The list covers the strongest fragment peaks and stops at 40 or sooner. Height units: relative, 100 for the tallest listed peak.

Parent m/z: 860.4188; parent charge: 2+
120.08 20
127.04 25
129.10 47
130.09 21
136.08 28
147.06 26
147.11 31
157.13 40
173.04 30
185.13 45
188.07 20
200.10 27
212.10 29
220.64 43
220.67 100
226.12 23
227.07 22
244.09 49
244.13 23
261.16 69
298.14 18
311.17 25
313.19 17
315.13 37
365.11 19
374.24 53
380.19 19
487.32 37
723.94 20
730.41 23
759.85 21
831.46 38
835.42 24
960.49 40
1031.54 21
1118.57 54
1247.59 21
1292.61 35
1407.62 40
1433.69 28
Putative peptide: IAQDC(+71.04)SAETNELLNK
Match confidence: fairly high, 90%
Bonds covered: 12 of 14
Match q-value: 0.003
Protein match: 26S proteasome regulatory subunit p55, putative (PF3D7_1017900, Q8IJM0)
Protein positions: 21-35
Species: Plasmodium falciparum
Precursor neutral mass: 1718.823 Da
Residues whose order the peaks leave open: I1-A2, N10-E11
Labelled peaks:
120.08 20 ?
127.04 25 ?
129.10 47 y1-H2O
130.09 21 y1-NH3
136.08 28 ?
147.06 26 ?
147.11 31 y1
157.13 40 a2
173.04 30 ?
185.13 45 b2
188.07 20 ?
200.10 27 AQ internal
212.10 29 ?
220.64 43 ?
220.67 100 ?
226.12 23 ?
227.07 22 ?
244.09 49 QD internal
244.13 23 y2-NH3
261.16 69 y2
298.14 18 ?
311.17 25 ?
313.19 17 b3
315.13 37 AQD internal
365.11 19 ?
374.24 53 y3
380.19 19 ?
487.32 37 y4
723.94 20 ?
730.41 23 y6
759.85 21 ?
831.46 38 y7
835.42 24 ?
960.49 40 y8
1031.54 21 y9
1118.57 54 y10
1247.59 21 ?
1292.61 35 y11
1407.62 40 ?
1433.69 28 ?

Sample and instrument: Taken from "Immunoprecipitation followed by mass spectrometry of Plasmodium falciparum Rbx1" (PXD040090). The analysed material came from Plasmodium falciparum 3D7. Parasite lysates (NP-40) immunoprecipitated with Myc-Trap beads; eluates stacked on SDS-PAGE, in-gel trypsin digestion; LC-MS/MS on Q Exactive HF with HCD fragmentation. Experimental condition: treatment: Myc-Trap immunoprecipitation; extract: anti-Myc immunoprecipitate eluate. The digestion used trypsin. Instrument: Q Exactive HF (fragmentation by HCD).